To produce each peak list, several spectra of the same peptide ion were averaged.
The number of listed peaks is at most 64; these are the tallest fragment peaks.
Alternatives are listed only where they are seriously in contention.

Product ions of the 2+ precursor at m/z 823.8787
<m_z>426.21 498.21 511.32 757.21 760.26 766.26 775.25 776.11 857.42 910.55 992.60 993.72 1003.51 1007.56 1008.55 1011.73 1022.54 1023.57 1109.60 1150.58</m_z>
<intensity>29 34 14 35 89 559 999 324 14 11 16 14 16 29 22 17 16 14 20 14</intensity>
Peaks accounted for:
426.21: b3+
498.21: y4+
775.25: p-H3PO4++
1003.51: b8-H2O+
1007.56: y8+
1008.55: y8+ 13C
Candidate: FYDITSFFKPSS(+79.97)K, probability 0.45; alternatively FYDITSFFKPS(+79.97)SK, probability 0.35

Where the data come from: Sample origin: Plasmodium falciparum. The fragments were produced by CID. Low-resolution MS/MS; allow 0.5 m/z on fragment masses.